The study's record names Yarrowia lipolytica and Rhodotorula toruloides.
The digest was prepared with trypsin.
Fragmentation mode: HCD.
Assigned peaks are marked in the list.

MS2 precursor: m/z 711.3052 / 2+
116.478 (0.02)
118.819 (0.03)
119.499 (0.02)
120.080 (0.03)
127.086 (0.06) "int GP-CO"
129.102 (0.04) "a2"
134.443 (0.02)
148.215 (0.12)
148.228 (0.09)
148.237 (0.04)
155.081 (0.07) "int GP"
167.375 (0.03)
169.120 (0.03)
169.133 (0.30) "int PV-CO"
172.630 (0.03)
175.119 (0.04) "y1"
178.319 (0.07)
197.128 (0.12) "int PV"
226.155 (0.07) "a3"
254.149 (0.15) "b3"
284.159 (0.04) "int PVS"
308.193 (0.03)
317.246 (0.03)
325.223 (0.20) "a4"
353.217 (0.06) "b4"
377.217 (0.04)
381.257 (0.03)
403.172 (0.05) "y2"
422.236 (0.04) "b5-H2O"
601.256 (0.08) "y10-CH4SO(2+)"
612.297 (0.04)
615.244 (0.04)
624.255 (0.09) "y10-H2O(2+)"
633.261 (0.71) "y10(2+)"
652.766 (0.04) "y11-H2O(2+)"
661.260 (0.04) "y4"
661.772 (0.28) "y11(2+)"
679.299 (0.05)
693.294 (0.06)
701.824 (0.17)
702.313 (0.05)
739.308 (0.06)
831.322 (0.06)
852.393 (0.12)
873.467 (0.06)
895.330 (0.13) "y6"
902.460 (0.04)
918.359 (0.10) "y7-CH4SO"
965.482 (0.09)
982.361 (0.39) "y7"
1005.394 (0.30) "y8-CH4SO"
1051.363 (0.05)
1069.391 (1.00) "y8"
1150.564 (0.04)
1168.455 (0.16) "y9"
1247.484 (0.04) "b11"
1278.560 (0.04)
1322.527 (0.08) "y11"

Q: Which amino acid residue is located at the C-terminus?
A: R = arginine.

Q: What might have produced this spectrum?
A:
* VGPVSSSM[Oxidation]EEC[Nethylmaleimide]R (prob. 99%)

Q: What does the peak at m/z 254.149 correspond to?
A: The ion b3 gives the peak at m/z 254.149; it corresponds to the first 3 residues (VGP), charge 1+.

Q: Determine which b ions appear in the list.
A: b3, b4 and b11.

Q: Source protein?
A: dipeptidyl-peptidase III (FGENESH: predicted gene_18.100, A0A0K3CRE9, Rhodotorula toruloides), residues 585 to 596; it is shared, with other genes numbering 3.

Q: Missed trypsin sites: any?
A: Missed sites: 0.